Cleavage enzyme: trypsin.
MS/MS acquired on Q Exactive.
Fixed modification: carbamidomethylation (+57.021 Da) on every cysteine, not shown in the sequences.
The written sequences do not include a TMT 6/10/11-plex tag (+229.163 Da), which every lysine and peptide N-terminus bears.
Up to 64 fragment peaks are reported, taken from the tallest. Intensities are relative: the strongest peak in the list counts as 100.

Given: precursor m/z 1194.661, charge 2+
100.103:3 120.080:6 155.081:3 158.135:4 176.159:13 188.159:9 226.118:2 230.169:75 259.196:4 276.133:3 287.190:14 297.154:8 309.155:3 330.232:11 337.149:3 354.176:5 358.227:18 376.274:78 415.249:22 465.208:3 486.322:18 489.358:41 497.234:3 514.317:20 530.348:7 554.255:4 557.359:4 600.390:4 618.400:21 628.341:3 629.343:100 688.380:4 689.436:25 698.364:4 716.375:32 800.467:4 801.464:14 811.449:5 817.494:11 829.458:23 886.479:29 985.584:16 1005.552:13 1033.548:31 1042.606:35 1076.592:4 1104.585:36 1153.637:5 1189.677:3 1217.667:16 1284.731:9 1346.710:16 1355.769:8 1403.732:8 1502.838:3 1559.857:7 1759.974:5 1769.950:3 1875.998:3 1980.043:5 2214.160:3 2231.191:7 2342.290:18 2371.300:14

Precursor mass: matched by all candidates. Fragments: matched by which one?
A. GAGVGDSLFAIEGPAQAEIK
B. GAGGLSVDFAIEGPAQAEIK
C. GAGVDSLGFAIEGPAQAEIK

C

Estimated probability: 0.99
Identified fragments: 120.080 F immonium | 155.081 int(GP) | 226.118 int(GPA) | 230.169 tag ion | 259.196 a1 | 276.133 int(GFA) | 287.190 b1 | 297.154 int(PAQ) | 330.232 a2 | 354.176 int(GPAQ) | 358.227 b2 | 376.274 y1 | 415.249 b3 | 486.322 a4 | 489.358 y2 | 497.234 int(PAQAE) | 514.317 b4 | 600.390 y3-H2O | 618.400 y3 | 629.343 b5 | 688.380 a6 | 689.436 y4 | 698.364 b6-H2O | 716.375 b6 | 800.467 y5-NH3 | 801.464 a7 | 811.449 b7-H2O | 817.494 y5 | 829.458 b7 | 886.479 b8 | 985.584 y7 | 1005.552 a9 | 1033.548 b9 | 1042.606 y8 | 1076.592 a10 | 1104.585 b10 | 1153.637 y9-H2O | 1189.677 a11 | 1217.667 b11 | 1284.731 y10 | 1346.710 b12 | 1355.769 y11 | 1403.732 b13 | 1502.838 y12 | 1559.857 y13 | 1759.974 y15